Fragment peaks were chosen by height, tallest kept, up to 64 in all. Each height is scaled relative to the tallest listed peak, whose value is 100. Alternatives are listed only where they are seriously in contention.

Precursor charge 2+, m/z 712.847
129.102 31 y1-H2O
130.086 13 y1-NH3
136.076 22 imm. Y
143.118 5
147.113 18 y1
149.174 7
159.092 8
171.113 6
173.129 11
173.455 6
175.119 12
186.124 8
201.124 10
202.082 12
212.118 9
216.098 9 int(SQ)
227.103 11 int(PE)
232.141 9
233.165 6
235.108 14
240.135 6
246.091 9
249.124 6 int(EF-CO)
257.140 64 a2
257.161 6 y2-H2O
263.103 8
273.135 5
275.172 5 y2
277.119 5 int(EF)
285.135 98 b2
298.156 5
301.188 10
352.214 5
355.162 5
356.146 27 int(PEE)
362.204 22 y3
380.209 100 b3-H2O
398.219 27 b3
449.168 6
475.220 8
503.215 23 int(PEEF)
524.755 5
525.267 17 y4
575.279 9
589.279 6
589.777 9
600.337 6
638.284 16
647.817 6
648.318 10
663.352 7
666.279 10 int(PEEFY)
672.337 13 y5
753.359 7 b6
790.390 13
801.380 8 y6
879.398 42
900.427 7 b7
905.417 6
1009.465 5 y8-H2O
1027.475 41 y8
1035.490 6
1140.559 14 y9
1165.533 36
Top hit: HFIPEEFYSQK
Est. probability: 0.99
Lower-ranked matches: none found
Chemical formula: C68H93N15O19 | Calculated mass: 1423.6772 Da | Cleavages seen: 8 of 10 | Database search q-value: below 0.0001 | Protein: Uncharacterized protein (HMPREF0397_0518, D5RBD3) | Protein positions: 152-162 | Taxon: Fusobacterium nucleatum | Observed mass: 1423.679 Da

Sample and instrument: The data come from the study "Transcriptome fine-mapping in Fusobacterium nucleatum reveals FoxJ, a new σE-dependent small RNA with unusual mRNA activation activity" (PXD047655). Source species: Fusobacterium nucleatum subsp. nucleatum ATCC 23726. Recorded for this sample: strain: ATCC 23726; material: cells; genome: NZ_CP028109.1. The digestion used trypsin. MS2 spectra: HCD, acquired on Orbitrap Fusion.